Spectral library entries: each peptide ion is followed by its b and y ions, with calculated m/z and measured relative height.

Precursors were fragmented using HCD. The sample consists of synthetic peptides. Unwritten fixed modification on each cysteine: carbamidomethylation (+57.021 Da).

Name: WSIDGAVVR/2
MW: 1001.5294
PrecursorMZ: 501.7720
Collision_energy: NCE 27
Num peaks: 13
175.1190 10 y1
274.1186 38 b2
274.1874 11 y2
308.6743 1 y6++
365.2163 3 y7++
373.2558 18 y3
387.2027 1 b3
444.2929 11 y4
501.3144 71 y5
616.3413 100 y6
630.2882 1 b6
729.4254 92 y7
816.4574 79 y8

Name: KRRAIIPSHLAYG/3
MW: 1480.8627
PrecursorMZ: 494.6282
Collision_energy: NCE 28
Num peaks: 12
221.1559 1 b3++
239.1026 33 y2
310.1397 5 y3
313.2165 1 b5++
369.7585 2 b6++
418.2849 1 b7++
423.2238 2 y4
461.8009 5 b8++
530.3303 100 b9++
586.8724 32 b10++
622.3909 70 b11++
744.3675 1 y7

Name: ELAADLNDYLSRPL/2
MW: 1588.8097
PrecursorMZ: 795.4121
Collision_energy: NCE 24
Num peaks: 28
229.1547 100 y2
243.1339 43 b2
314.1711 38 b3
385.2082 15 b4
385.2558 33 y3
472.2878 77 y4
500.2351 23 b5
545.7982 2 y9++
585.3719 40 y5
603.3117 1 y10++
613.3192 19 b6
638.8303 6 y11++
674.3488 18 y12++
681.3384 22 b12++
727.3621 6 b7
729.8648 2 b13++
730.8908 4 y13++
748.4352 30 y6
842.3890 7 b8
863.4622 35 y7
977.5051 91 y8
1005.4524 8 b9
1090.5891 41 y9
1118.5364 9 b10
1205.6161 68 y10
1276.6532 45 y11
1347.6903 35 y12
1361.6696 41 b12

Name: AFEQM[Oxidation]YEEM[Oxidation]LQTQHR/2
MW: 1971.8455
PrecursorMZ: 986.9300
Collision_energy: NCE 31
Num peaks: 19
175.1190 66 y1
219.1128 64 b2
312.1779 78 y2
348.1554 30 b3
440.2365 55 y3
476.2140 27 b4
541.2841 100 y4
623.2494 25 b5
669.3427 78 y5
675.8090 4 y10++
749.3267 16 y11++
782.4268 64 y6
813.3560 6 y12++
915.3553 4 b7
929.4622 34 y7
1058.5048 43 y8
1187.5474 48 y9
1350.6107 49 y10
1497.6461 12 y11

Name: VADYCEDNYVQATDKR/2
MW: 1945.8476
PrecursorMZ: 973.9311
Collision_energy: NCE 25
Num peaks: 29
171.1128 8 b2
175.1190 23 y1
286.1397 32 b3
303.2139 100 y2
418.2408 16 y3
449.2031 9 b4
519.2885 24 y4
590.3256 45 y5
609.2337 13 b5
718.3842 55 y6
738.2763 10 b6
749.8332 27 y12++
817.4526 40 y7
831.3649 100 y13++
853.3033 27 b7
888.8783 66 y14++
924.3969 28 y15++
967.3462 12 b8
980.5160 19 y8
1094.5588 55 y9
1130.4095 26 b9
1209.5858 39 y10
1229.4779 19 b10
1338.6284 38 y11
1357.5365 10 b11
1428.5736 6 b12
1498.6591 26 y12
1644.6482 16 b14
1776.7494 4 y14

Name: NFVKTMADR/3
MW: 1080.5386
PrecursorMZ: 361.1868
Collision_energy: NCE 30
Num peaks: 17
175.1190 44 y1
181.0951 3 y3++
246.6154 1 y4++
262.1186 2 b2
290.1459 19 y2
361.1830 100 y3
361.1867 100 y6++
361.1870 100 b3
361.1887 100 b6++
410.7209 5 y7++
484.2551 2 y8++
492.2235 22 y4
590.3297 2 b5
593.2712 59 y5
721.3661 10 y6
721.3702 10 b6
820.4346 1 y7

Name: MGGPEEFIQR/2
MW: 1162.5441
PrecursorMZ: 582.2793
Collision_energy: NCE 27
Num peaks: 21
175.1190 14 y1
189.0692 15 b2
246.0907 12 b3
303.1775 21 y2
343.1435 1 b4
411.2112 1 y6++
416.2616 21 y3
459.7376 100 y7++
472.1860 4 b5
488.2484 56 y8++
516.7591 17 y9++
563.3300 43 y4
601.2286 5 b6
692.3726 33 y5
748.2971 4 b7
821.4152 16 y6
861.3811 2 b8
918.4680 16 y7
975.4894 20 y8
989.4397 2 b9
1032.5109 50 y9